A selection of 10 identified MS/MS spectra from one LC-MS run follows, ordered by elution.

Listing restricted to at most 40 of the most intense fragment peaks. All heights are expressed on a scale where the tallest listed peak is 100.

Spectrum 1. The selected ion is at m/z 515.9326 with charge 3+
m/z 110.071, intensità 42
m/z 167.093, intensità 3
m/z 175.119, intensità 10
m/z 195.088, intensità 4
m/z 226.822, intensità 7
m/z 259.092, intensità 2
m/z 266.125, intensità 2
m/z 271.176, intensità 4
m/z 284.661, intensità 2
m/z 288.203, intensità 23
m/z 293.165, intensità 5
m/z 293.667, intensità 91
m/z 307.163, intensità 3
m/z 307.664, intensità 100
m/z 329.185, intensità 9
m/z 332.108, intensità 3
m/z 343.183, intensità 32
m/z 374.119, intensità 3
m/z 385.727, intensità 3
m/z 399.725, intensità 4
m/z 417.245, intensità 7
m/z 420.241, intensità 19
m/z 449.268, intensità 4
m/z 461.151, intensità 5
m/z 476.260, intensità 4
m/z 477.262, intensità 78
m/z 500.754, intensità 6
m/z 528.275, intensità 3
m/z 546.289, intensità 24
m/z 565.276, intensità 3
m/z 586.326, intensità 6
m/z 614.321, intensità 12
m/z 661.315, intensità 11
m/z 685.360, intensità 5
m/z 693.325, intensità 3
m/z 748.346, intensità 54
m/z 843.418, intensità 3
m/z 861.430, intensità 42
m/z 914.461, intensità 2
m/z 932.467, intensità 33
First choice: (tmtpro)-DGHALSDEEIR
P(correct): 99%
PTMs: a TMTpro tag on the N-terminus | Theoretical neutral mass: 1544.7755 Da
What each peak is: {"110.071": "imm H", "167.093": "int(GH-CO)", "175.119": "y1", "195.088": "int(GH)", "259.092": "int(EE)", "266.125": "int(GHA)", "271.176": "y2-NH3", "288.203": "y2", "307.664": "b3²⁺", "332.108": "int(SDE)", "343.183": "b4²⁺", "374.119": "int(DEE)", "399.725": "b5²⁺", "417.245": "y3", "420.241": "b1", "449.268": "a2", "461.151": "int(SDEE)", "477.262": "b2", "500.754": "b7²⁺", "528.275": "y4-H2O", "546.289": "y4", "565.276": "b8²⁺", "586.326": "a3", "614.321": "b3", "661.315": "y5", "685.360": "b4", "748.346": "y6", "843.418": "y7-H2O", "861.430": "y7", "914.461": "y8-H2O", "932.467": "y8"}

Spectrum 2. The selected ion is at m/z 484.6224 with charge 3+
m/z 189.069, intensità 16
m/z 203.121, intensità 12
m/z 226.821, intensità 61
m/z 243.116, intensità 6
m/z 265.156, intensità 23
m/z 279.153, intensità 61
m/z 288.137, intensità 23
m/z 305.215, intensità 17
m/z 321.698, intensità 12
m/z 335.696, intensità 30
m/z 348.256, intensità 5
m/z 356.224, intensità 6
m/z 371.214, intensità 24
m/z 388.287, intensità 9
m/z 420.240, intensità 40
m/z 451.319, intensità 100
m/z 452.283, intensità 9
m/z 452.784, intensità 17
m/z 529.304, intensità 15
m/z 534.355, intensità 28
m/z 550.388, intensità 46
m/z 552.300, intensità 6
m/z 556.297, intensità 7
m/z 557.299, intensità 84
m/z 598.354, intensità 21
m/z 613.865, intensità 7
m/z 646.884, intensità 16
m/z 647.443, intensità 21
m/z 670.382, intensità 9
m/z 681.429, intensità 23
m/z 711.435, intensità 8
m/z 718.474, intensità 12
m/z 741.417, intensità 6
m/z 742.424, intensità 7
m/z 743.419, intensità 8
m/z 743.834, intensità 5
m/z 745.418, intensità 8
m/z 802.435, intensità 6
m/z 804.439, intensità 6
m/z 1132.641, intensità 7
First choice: (tmtpro)-DHLALM(ox)K(tmtpro)
P(correct): 99%
PTMs: a TMTpro tag on the N-terminus, oxidation on M6 and a TMTpro tag on K7 | Theoretical neutral mass: 1450.8463 Da
What each peak is: {"279.153": "b2²⁺", "305.215": "cleaved tag", "335.696": "b3²⁺", "356.224": "y3²⁺", "371.214": "b4²⁺", "420.240": "b1", "451.319": "y1", "529.304": "a2", "534.355": "y2-CH4SO", "557.299": "b2", "598.354": "y2", "647.443": "y3-CH4SO", "670.382": "b3", "711.435": "y3", "718.474": "y4-CH4SO", "741.417": "b4"}

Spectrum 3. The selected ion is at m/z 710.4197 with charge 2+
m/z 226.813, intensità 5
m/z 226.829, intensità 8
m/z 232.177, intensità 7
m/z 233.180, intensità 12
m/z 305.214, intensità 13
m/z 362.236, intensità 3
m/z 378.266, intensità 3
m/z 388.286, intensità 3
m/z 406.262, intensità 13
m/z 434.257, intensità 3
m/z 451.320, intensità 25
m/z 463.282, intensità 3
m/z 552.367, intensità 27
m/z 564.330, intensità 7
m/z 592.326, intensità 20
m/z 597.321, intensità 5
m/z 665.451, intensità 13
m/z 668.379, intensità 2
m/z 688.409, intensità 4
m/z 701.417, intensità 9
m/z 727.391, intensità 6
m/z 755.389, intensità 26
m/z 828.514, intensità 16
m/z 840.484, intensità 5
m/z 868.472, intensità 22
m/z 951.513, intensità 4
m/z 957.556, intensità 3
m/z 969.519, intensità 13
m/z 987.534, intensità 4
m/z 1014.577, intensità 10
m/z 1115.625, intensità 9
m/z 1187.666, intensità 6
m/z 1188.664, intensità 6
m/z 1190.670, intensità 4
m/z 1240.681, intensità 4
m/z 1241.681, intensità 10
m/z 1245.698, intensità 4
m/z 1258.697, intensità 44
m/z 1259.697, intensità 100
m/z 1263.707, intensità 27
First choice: (tmtpro)-TGEYLTK(tmtpro)
P(correct): 99%
PTMs: a TMTpro tag on the N-terminus and a TMTpro tag on K7 | Theoretical neutral mass: 1418.8266 Da
What each peak is: {"305.214": "cleaved tag", "378.266": "a1", "406.262": "b1", "451.320": "y1", "463.282": "b2", "552.367": "y2", "564.330": "a3", "592.326": "b3", "665.451": "y3", "701.417": "precursor-H2O²⁺", "727.391": "a4", "755.389": "b4", "828.514": "y4", "840.484": "a5", "868.472": "b5", "951.513": "b6-H2O", "957.556": "y5", "969.519": "b6", "1014.577": "y6"}

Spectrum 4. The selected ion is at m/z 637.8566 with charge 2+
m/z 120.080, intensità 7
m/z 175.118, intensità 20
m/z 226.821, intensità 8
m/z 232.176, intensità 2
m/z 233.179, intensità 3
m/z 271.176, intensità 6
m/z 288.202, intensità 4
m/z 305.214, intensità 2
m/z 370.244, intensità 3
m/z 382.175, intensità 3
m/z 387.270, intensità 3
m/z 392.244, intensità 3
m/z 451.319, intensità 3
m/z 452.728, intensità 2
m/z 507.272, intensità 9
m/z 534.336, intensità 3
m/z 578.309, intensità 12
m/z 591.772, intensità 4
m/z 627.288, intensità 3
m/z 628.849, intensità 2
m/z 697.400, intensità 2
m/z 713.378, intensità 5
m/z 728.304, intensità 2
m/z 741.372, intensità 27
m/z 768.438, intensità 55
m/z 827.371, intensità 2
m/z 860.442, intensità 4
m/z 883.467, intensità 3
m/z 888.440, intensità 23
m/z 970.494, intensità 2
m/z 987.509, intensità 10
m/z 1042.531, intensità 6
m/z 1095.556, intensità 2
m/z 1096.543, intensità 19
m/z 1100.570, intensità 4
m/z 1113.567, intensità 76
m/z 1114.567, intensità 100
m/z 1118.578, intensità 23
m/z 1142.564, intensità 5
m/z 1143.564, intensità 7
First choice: (tmtpro)-SDAYFVLR
P(correct): 99%
PTMs: a TMTpro tag on the N-terminus | Theoretical neutral mass: 1273.6991 Da
What each peak is: {"120.080": "imm F", "175.118": "y1", "271.176": "y2-NH3", "288.202": "y2", "305.214": "cleaved tag", "370.244": "y3-NH3", "382.175": "int(AYF)", "387.270": "y3", "392.244": "b1", "507.272": "b2", "534.336": "y4", "578.309": "b3", "628.849": "precursor-H2O²⁺", "697.400": "y5", "713.378": "a4", "741.372": "b4", "768.438": "y6", "860.442": "a5", "883.467": "y7", "888.440": "b5", "987.509": "b6"}

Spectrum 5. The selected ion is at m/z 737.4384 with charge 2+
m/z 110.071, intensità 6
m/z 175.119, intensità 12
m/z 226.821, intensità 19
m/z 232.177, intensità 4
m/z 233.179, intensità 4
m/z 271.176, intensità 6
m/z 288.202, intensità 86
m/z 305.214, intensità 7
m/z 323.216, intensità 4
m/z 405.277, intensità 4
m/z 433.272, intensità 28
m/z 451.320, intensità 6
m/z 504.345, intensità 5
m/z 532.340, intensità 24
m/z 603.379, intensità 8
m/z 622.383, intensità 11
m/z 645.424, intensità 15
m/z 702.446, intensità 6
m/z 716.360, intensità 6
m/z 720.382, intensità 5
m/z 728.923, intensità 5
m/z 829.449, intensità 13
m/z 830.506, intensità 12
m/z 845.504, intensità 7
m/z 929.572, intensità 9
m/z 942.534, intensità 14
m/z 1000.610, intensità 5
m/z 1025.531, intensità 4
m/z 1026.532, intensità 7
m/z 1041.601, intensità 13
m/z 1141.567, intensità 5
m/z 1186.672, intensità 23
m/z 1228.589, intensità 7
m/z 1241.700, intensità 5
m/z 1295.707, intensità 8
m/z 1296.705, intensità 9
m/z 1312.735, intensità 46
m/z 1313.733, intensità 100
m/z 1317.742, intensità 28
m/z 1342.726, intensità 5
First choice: (tmtpro)-QVIGQVAADLR
P(correct): 99%
PTMs: a TMTpro tag on the N-terminus | Theoretical neutral mass: 1472.8636 Da
What each peak is: {"175.119": "y1", "271.176": "y2-NH3", "288.202": "y2", "305.214": "cleaved tag", "405.277": "a1", "433.272": "b1", "504.345": "a2", "532.340": "b2", "645.424": "b3", "702.446": "b4", "728.923": "precursor-NH3²⁺", "829.449": "y8", "830.506": "b5", "929.572": "b6", "942.534": "y9", "1000.610": "b7", "1041.601": "y10", "1186.672": "b9"}

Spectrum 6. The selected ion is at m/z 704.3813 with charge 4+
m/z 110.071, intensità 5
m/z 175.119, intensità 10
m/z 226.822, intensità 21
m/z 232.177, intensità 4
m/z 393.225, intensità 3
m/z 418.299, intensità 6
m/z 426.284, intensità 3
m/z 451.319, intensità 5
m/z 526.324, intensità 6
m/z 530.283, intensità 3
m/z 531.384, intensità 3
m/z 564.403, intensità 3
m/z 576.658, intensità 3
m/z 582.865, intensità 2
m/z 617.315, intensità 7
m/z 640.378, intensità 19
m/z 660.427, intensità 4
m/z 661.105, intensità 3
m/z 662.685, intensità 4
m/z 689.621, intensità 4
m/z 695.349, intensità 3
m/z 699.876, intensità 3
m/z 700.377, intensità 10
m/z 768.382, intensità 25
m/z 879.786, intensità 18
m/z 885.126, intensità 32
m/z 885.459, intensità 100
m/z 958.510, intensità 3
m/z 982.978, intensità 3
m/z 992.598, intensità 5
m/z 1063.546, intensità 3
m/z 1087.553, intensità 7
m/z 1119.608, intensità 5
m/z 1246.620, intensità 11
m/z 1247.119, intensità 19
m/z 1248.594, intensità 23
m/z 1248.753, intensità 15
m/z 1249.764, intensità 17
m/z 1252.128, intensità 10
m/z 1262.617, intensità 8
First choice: (tmtpro)-NK(tmtpro)AELDEYREELVSHFAR
P(correct): 99%
PTMs: a TMTpro tag on the N-terminus and a TMTpro tag on K2 | Theoretical neutral mass: 2813.4957 Da
What each peak is: {"110.071": "imm H", "175.119": "y1", "393.225": "y3", "426.284": "b2²⁺", "526.324": "b4²⁺", "530.283": "y4", "576.658": "b9³⁺", "582.865": "b5²⁺", "617.315": "y5", "640.378": "b6²⁺", "662.685": "b11³⁺", "695.349": "y11-NH3²⁺", "699.876": "precursor-H2O⁴⁺", "700.377": "b12³⁺", "768.382": "y12²⁺", "958.510": "y8", "1087.553": "y9"}

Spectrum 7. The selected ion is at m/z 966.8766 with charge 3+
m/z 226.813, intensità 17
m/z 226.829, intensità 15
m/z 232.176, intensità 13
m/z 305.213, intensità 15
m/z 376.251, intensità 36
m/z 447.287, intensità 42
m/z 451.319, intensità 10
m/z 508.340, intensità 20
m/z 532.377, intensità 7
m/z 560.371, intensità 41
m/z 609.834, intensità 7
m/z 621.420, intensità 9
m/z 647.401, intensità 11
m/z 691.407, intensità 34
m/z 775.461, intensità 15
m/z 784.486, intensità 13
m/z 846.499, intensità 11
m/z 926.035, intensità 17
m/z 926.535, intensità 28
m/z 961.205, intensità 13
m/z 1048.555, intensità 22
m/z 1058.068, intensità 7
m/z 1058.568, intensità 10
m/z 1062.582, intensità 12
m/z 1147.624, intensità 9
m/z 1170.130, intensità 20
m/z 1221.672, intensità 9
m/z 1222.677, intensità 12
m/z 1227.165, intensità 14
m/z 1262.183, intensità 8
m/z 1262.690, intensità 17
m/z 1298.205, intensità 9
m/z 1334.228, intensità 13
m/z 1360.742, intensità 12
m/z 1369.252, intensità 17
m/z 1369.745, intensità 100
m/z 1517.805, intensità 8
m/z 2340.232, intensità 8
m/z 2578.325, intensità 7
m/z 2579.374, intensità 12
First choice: (tmtpro)-AAISQASDVAALDNVRVEYLGK(tmtpro)
P(correct): 99%
PTMs: a TMTpro tag on the N-terminus and a TMTpro tag on K22 | Theoretical neutral mass: 2897.6108 Da
What each peak is: {"305.213": "cleaved tag", "376.251": "b1", "447.287": "b2", "451.319": "y1", "508.340": "y2", "532.377": "a3", "560.371": "b3", "621.420": "y3", "647.401": "b4", "691.407": "y9²⁺", "775.461": "b5", "784.486": "y4", "846.499": "b6", "926.035": "y14²⁺", "926.535": "y14²⁺ M+1", "961.205": "precursor-NH3³⁺", "1048.555": "b8", "1058.068": "b18²⁺", "1058.568": "b18²⁺ M+1", "1062.582": "y17²⁺", "1147.624": "b9", "1170.130": "y19²⁺", "1262.183": "y21²⁺", "1262.690": "y21²⁺ M+1", "1517.805": "b13"}

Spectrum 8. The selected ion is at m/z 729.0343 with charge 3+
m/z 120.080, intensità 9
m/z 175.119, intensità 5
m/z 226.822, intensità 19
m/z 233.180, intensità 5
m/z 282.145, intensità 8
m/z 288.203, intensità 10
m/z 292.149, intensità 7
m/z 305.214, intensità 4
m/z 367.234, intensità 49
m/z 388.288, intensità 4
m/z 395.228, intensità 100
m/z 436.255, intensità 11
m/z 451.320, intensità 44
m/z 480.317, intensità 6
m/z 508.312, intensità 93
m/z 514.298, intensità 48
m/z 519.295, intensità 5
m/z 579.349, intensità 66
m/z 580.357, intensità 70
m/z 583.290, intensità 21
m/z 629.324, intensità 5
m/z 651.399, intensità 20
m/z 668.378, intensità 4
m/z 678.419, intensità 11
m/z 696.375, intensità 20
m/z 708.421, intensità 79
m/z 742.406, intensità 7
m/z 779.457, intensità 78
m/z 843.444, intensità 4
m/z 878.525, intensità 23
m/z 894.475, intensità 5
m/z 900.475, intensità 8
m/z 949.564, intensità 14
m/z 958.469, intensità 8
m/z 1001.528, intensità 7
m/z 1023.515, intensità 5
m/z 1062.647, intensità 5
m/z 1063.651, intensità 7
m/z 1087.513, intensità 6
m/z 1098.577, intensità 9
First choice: (tmtpro)-MM(ox)LFDEPTSALDPELR
P(correct): 90%
Other candidates: (tmtpro)-M(ox)MLFDEPTSALDPELR, 5%
Localization is not certain.
PTMs: a TMTpro tag on the N-terminus and oxidation on M2 | Theoretical neutral mass: 2184.0767 Da
What each peak is (best match): {"120.080": "imm F", "175.119": "y1", "288.203": "y2", "305.214": "cleaved tag", "436.255": "b1", "514.298": "y4", "519.295": "b2-CH4SO", "583.290": "b2", "629.324": "y5", "668.378": "a3", "696.375": "b3", "742.406": "y6", "843.444": "b4", "894.475": "b5-CH4SO", "900.475": "y8", "958.469": "b5", "1001.528": "y9", "1023.515": "b6-CH4SO", "1087.513": "b6", "1098.577": "y10"}

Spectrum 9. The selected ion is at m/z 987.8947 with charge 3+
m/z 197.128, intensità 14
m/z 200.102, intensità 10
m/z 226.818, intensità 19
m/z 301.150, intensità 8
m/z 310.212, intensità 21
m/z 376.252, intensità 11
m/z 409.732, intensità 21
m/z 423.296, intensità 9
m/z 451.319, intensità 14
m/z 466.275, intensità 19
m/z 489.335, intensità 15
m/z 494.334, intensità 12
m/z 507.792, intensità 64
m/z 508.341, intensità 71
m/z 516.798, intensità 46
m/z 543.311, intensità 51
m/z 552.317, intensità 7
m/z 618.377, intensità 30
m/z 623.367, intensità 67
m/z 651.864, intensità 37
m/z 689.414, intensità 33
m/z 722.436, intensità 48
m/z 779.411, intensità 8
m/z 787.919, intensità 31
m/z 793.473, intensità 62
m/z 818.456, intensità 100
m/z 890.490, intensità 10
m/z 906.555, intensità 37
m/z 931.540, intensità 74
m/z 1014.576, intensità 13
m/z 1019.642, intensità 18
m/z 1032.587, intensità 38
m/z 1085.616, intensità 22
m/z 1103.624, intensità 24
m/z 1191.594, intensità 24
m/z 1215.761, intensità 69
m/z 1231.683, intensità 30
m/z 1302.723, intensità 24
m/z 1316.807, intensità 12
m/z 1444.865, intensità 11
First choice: (tmtpro)-AIEAEITAQASQGATPVLLAVDGK(tmtpro)
P(correct): 99%
PTMs: a TMTpro tag on the N-terminus and a TMTpro tag on K24 | Theoretical neutral mass: 2960.6679 Da
What each peak is: {"197.128": "int(PV)", "200.102": "int(AQ)", "301.150": "int(TAQ)", "310.212": "int(PVL)", "376.252": "b1", "423.296": "int(PVLL)", "451.319": "y1", "489.335": "b2", "494.334": "int(PVLLA)", "508.341": "y2", "618.377": "b3", "623.367": "y3", "689.414": "b4", "722.436": "y4", "793.473": "y5", "818.456": "b5", "906.555": "y6", "931.540": "b6", "1014.576": "b7-H2O", "1019.642": "y7", "1032.587": "b7", "1085.616": "b8-H2O", "1103.624": "b8", "1215.761": "y9", "1231.683": "b9", "1302.723": "b10", "1316.807": "y10", "1444.865": "y12"}

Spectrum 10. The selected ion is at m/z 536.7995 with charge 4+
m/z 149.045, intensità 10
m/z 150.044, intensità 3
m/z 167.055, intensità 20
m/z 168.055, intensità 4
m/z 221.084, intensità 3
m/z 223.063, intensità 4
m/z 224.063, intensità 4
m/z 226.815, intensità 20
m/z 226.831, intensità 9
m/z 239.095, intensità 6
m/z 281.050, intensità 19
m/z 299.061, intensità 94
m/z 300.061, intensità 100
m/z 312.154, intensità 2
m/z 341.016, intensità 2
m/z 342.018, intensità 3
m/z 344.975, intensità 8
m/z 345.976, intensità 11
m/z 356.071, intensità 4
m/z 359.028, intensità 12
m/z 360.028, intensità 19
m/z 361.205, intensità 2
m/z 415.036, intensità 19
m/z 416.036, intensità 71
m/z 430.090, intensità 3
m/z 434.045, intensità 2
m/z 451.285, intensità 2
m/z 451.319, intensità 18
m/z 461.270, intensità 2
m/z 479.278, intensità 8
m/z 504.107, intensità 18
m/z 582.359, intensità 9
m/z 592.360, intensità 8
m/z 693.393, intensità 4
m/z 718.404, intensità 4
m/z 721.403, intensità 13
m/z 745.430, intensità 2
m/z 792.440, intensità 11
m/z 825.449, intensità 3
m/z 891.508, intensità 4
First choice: (tmtpro)-SSLEAVVDTLDQMK(tmtpro)
P(correct): 90%
PTMs: a TMTpro tag on the N-terminus and a TMTpro tag on K14 | Theoretical neutral mass: 2143.1692 Da
What each peak is: {"451.285": "a2", "451.319": "y1", "461.270": "b2-H2O", "479.278": "b2", "582.359": "y2", "592.360": "b3", "693.393": "y3-NH3", "721.403": "b4", "792.440": "b5", "825.449": "y4", "891.508": "b6"}

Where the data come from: For digestion, trypsin was used. Spectra were acquired on Orbitrap Fusion Lumos.